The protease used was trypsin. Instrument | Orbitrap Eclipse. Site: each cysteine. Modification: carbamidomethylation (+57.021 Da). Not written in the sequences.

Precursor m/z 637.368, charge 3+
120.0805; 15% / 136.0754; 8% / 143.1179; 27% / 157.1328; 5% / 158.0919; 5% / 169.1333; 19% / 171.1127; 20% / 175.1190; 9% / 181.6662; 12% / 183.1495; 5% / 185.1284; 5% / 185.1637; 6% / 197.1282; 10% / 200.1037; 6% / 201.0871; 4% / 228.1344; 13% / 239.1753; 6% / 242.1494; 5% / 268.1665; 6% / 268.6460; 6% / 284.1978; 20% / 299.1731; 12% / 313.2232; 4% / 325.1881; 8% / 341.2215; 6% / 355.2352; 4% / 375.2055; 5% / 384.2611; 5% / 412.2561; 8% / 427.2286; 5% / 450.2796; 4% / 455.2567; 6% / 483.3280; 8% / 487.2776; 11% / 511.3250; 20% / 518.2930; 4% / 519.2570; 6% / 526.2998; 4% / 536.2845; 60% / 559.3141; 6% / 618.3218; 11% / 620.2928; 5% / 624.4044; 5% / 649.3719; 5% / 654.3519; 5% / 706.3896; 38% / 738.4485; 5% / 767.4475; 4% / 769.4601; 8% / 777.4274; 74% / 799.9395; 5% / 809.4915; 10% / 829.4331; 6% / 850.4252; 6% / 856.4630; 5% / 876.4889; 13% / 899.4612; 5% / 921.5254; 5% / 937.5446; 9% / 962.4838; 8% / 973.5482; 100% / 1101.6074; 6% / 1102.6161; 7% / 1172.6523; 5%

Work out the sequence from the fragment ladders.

For precursor m/z 637.368 and charge 3+: neutral mass 1909.082 Da.

y series, C-terminal end first, starting from the mass of water plus a proton (19.018):
y1 175.1190: +156.1012 = R
y 536.2845: +361.1655 = an open gap
y 649.3719: +113.0874 = L/I
y 706.3896: +57.0177 = G
y 777.4274: +71.0378 = A
y 876.4889: +99.0615 = V
y 973.5482: +97.0593 = P
y 1101.6074: +128.0592 = Q
y 1172.6523: +71.0449 = A
Final y -> MH+: 737.44 = an open gap

b ladder, starting at 1.007 for a proton, read from the N-terminus:
b2 171.1127: +170.1054 = possibly A + V, or G + L/I
b3 284.1978: +113.0851 = L/I
b4 355.2352: +71.0374 = A
b5 412.2561: +57.0209 = G
b6 511.3250: +99.0689 = V
b7 624.4044: +113.0794 = L/I
b8 738.4485: +114.0441 = N
b9 809.4915: +71.0430 = A
b10 937.5446: +128.0531 = Q

The steps fix <170.1054>LAGVLNAQPVAGL<361.1655>R, where a mass stands for residues that they leave open. Each L may be isoleucine.

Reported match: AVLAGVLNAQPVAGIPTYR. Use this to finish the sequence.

AV weighs 170.106, for the gap of 170.1054.
PTY weighs 361.164, for the gap of 361.1655.
The whole peptide comes to 1909.079 Da, against 1909.082 measured.

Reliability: 0.99
Assignments: 136.0754 Imm-Y; 143.1179 a2; 157.1328 LA-CO internal; 158.0919 y1-NH3; 169.1333 PV-CO internal; 171.1127 b2; 175.1190 y1; 185.1284 LA internal; 197.1282 PV internal; 200.1037 AQ internal; 228.1344 LN internal; 242.1494 LAG internal; 268.1665 PVA internal; 268.6460 y4++; 284.1978 b3; 299.1731 LNA internal; 325.1881 y5++; 341.2215 VLAG internal; 355.2352 b4; 384.2611 a5; 412.2561 b5; 427.2286 LNAQ internal; 483.3280 a6; 487.2776 y9++; 511.3250 b6; 519.2570 y4-NH3; 536.2845 y4; 624.4044 b7; 649.3719 y5; 706.3896 y6; 738.4485 b8; 777.4274 y7; 809.4915 b9; 876.4889 y8; 937.5446 b10; 973.5482 y9; 1101.6074 y10; 1102.6161 y10 isotope; 1172.6523 y11